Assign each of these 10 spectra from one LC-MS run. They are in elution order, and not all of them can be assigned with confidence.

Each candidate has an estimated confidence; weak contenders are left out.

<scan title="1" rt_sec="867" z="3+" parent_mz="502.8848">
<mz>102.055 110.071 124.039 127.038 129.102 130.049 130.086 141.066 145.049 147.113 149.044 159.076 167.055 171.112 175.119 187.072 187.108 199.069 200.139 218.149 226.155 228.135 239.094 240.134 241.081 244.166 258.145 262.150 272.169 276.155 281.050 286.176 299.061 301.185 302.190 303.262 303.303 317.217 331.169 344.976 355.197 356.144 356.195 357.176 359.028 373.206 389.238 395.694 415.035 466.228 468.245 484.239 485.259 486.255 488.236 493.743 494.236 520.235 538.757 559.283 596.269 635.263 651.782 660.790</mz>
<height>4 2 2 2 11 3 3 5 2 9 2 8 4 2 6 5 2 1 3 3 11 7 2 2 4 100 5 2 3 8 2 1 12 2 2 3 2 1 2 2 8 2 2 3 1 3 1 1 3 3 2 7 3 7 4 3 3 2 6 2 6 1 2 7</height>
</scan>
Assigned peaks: immonium E 102.055, a(2) 159.076, y(1) 175.119, b(2) 187.072, y(6)²⁺ 331.169, y(7)²⁺ 395.694, y(9)²⁺ 488.236, y(10)²⁺ 538.757, y(11)²⁺ 596.269, y(12)-H2O²⁺ 651.782, y(12)²⁺ 660.790
Matches:
  GEEDTGQEEGGSRR - 0.90
PTMs: none; Monoisotopic mass: 1505.6342 Da; Mass error: -1.1 ppm; Order taken from the database: G1-E2, G6-Q7, E9-R13

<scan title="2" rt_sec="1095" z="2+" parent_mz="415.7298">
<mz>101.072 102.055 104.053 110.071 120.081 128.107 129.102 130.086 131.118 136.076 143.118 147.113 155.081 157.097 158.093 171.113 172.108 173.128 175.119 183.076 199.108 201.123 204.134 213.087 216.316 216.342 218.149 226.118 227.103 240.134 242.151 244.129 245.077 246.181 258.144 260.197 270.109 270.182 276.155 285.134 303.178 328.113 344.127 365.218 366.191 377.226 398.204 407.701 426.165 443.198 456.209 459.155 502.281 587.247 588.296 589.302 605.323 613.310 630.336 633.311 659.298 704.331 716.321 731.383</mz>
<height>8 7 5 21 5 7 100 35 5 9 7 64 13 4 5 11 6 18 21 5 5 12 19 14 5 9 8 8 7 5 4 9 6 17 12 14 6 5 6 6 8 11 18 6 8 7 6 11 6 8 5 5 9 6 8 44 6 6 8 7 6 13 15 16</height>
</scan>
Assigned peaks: immonium Q 101.072, immonium H 110.071, immonium F 120.081, y(1)-H2O 129.102, y(1)-NH3 130.086, y(1) 147.113, a(2) 173.128, b(2) 201.123, y(2) 218.149, y(3) 365.218, y(6)²⁺ 366.191, y(4) 502.281, b(5) 613.310, y(5) 630.336, y(6) 731.383
Matches:
  VTQHFAK - 0.99
PTMs: none; Monoisotopic mass: 829.4446 Da; Mass error: +0.5 ppm; Order taken from the database: none

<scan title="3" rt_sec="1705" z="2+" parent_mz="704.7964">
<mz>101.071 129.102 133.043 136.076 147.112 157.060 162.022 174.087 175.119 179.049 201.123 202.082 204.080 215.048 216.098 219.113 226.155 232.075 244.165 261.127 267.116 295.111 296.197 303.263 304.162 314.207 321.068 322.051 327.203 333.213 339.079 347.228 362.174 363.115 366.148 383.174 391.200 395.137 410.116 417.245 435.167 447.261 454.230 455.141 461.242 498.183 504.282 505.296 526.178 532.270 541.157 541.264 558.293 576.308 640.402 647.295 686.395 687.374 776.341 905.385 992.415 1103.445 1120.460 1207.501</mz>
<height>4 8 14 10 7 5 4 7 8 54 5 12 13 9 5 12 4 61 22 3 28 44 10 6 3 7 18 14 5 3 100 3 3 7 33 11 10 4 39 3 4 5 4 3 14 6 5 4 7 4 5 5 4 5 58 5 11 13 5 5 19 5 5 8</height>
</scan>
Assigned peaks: immonium Q 101.071, a(2) 174.087, y(1) 175.119, b(2) 202.082, y(2) 304.162, y(3) 417.245, y(4) 532.270, y(5) 647.295, y(6) 776.341, y(7) 905.385, y(8) 992.415, y(9)-NH3 1103.445, y(9) 1120.460, y(10) 1207.501
Matches:
  NSSQSEEDDIER - 0.90
PTMs: none; Monoisotopic mass: 1407.5750 Da; Mass error: +2.3 ppm; Order taken from the database: N1-S2

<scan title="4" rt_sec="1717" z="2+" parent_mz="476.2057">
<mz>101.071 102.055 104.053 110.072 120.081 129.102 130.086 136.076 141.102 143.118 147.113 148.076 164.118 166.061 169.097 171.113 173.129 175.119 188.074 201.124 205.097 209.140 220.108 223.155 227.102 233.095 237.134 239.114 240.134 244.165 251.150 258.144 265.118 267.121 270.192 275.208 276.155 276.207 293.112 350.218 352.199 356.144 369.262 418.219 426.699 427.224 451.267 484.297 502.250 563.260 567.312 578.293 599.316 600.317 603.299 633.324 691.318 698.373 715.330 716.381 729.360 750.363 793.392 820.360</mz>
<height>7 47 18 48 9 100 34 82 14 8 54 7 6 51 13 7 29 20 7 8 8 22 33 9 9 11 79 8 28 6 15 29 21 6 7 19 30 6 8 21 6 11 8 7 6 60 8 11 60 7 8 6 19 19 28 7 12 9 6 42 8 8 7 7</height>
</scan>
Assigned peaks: immonium Q 101.071, immonium E 102.055, immonium M 104.053, y(1) 175.119, a(2) 233.095, y(4) 563.260, y(5) 691.318, y(6) 820.360
Matches:
  MEQDLC[Carbamidomethyl]R - 0.90
PTMs: carbamidomethylation on C6; Monoisotopic mass: 950.3950 Da; Mass error: +2.0 ppm; Order taken from the database: D4-C6
Looks chimeric with: VHLTPEEK [z=2] - y(1) 147.113, b(2) 237.134, y(2) 276.155, b(3) 350.218, b(4) 451.267, y(4) 502.250, y(5) 603.299, y(6) 716.381

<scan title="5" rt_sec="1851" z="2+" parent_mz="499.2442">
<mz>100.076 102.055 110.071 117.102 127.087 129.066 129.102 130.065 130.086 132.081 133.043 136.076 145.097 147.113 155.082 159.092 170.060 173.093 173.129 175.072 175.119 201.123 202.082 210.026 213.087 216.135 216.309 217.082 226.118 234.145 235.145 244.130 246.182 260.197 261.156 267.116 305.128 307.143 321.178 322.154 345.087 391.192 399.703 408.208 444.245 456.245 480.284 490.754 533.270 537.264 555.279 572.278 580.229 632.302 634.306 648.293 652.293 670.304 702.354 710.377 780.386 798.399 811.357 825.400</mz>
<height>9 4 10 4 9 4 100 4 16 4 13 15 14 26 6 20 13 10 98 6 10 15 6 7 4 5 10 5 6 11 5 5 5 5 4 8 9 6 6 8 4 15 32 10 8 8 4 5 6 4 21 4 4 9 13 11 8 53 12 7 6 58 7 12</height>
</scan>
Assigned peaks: immonium E 102.055, y(1)-H2O 129.102, y(1)-NH3 130.086, immonium Y 136.076, a(2) 145.097, y(1) 147.113, b(2)-H2O 155.082, b(2) 173.093, y(2) 246.182, y(4) 480.284, y(6) 710.377, y(7) 825.400
Matches:
  ATDTEYAVK - 0.90
PTMs: none; Monoisotopic mass: 996.4764 Da; Mass error: -2.5 ppm; Order taken from the database: A1-T2, T4-E5, Y6-A7
Looks chimeric with: SLKDFSSSK [z=2] - b(2) 201.123, y(2) 234.145, y(3) 321.178, y(4) 408.208, b(4) 444.245, y(5) 555.279, y(6) 670.304, y(7) 798.399

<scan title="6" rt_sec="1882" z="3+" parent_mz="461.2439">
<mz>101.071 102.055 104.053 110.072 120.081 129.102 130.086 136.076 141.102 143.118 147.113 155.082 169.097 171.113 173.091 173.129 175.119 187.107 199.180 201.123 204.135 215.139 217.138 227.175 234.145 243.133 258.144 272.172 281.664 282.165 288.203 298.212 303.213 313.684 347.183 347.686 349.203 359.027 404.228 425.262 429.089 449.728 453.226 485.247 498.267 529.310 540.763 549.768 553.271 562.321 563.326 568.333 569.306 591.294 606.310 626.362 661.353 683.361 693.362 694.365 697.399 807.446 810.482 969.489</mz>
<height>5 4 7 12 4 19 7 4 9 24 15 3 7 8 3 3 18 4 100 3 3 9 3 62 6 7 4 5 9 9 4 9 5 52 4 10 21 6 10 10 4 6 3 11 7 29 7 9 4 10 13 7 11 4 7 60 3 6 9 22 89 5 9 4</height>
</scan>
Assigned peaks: immonium Q 101.071, immonium E 102.055, immonium H 110.072, y(1)-H2O 129.102, y(1)-NH3 130.086, a(2) 143.118, y(1) 147.113, b(2) 171.113, y(2) 303.213, y(8)²⁺ 449.728, y(9)²⁺ 485.247, y(10)-H2O²⁺ 540.763, y(10)²⁺ 549.768, y(5) 568.333, y(11)²⁺ 606.310, y(6) 683.361, y(9) 969.489
Matches:
  GLLEASQDGAHRK - 0.99
PTMs: none; Monoisotopic mass: 1380.7110 Da; Mass error: -0.8 ppm; Order taken from the database: G1-L2, S6-Q7, G9-H11

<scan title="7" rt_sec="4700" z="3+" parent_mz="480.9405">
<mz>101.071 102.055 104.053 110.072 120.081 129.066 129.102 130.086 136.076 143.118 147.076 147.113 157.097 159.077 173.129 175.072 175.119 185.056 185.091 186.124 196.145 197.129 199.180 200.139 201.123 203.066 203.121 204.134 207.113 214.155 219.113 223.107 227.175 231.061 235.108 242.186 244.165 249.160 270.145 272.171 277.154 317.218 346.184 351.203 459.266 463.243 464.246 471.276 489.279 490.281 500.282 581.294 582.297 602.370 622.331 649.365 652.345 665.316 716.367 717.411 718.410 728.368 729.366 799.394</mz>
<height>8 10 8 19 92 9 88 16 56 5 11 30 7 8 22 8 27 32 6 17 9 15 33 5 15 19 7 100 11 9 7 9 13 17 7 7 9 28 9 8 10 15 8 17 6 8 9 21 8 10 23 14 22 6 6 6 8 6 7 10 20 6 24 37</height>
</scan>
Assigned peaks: immonium E 102.055, a(2) 147.076, b(2) 175.072, y(1) 175.119, b(3)-H2O 270.145, y(8)²⁺ 464.246, b(9)²⁺ 471.276, y(4) 500.282, y(7) 799.394
Matches:
  SSIIIKPSDPVER - 0.90
PTMs: none; Monoisotopic mass: 1439.7984 Da; Mass error: +0.9 ppm; Order taken from the database: P7-D9, P10-E12

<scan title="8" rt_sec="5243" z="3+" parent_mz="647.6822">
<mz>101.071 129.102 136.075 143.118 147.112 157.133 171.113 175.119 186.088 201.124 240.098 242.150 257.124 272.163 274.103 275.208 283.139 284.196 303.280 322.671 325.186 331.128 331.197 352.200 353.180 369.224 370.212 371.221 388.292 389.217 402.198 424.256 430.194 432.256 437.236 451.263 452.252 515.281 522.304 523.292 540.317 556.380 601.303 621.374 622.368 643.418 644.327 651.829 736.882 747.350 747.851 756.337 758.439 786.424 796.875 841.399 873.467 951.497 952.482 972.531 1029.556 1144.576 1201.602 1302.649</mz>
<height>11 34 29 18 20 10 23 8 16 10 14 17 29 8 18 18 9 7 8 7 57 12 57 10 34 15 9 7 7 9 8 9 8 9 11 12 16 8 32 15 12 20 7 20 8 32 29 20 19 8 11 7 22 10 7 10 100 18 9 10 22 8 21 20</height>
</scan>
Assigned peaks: a(1) 101.071, y(1)-H2O 129.102, y(1) 147.112, y(3) 331.197, b(4)-H2O 352.200, b(4)-NH3 353.180, b(4) 370.212, y(13)²⁺ 644.327, y(7) 758.439, y(16)²⁺ 786.424
Matches:
  QALGRAGFPGGGNTQVVSPK - 0.60
  another sequence or form - 0.40

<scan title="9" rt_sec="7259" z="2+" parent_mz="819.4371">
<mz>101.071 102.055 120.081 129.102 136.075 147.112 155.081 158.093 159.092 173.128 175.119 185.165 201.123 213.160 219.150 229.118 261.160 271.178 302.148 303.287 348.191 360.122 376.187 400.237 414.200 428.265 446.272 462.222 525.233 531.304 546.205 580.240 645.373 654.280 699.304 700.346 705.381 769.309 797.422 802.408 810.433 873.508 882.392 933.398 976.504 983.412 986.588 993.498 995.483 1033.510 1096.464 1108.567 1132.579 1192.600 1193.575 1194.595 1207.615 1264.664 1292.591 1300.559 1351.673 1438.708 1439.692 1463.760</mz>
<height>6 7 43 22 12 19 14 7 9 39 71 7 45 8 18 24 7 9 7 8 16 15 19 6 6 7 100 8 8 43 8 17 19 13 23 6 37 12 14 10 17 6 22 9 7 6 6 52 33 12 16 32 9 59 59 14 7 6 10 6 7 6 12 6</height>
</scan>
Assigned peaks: immonium E 102.055, immonium F 120.081, y(1)-NH3 158.093, y(1) 175.119, a(2) 201.123, b(2) 229.118, internal FL 261.160, y(2)-NH3 271.178, a(3) 348.191, b(3) 376.187, y(4)-H2O 428.265, y(4) 446.272, b(5) 645.373, y(12)²⁺ 705.381, p-H2O²⁺ 810.433, y(9) 993.498, y(10)-NH3 1132.579, b(10) 1192.600, b(13) 1463.760
Matches:
  VEFLRPSFTDGTIR - 0.90
PTMs: none; Monoisotopic mass: 1636.8573 Da; Mass error: +1.4 ppm; Order taken from the database: V1-E2, L4-R5, P6-D10, G11-I13
Looks chimeric with: AGLPGFYDPC[Carbamidomethyl]VGEEK [z=2] - y(1) 147.112, y(4) 462.222, y(8) 933.398, y(9) 1096.464, y(11) 1300.559

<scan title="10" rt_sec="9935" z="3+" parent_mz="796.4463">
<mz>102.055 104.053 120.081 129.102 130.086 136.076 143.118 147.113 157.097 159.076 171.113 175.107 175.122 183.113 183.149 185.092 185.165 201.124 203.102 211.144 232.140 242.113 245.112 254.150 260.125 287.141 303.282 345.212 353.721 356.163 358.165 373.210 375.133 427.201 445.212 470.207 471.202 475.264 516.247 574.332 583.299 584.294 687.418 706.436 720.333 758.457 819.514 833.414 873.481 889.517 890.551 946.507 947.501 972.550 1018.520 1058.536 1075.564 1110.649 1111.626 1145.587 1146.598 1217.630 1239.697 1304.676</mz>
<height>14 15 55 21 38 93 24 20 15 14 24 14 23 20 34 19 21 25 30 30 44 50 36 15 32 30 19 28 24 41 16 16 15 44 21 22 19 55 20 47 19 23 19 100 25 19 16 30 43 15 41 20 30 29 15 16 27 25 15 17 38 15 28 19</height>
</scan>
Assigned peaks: a(1) 102.055, immonium Y 136.076, y(1) 175.122, a(2) 203.102, y(2) 232.140, y(5) 475.264, y(6) 574.332, y(7) 687.418, y(8) 758.457, y(9) 873.481, y(10) 972.550
Matches:
  ETSLGLLTGYLGPIVDAIVGSVGR - 0.90
PTMs: none; Monoisotopic mass: 2386.3108 Da; Mass error: +2.6 ppm; Order taken from the database: E1-I14, G20-V22
Looks chimeric with: TTGIVMDSGDGVTHTVPIYEGYALPHAILR [z=4] - b(3) 260.125, b(4) 373.210, y(6) 706.436, y(10) 1110.649

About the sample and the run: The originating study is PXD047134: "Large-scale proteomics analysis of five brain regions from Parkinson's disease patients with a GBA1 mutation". The analysed material came from Homo sapiens. For digestion, trypsin was used. MS2 spectra: HCD, acquired on Q Exactive HF.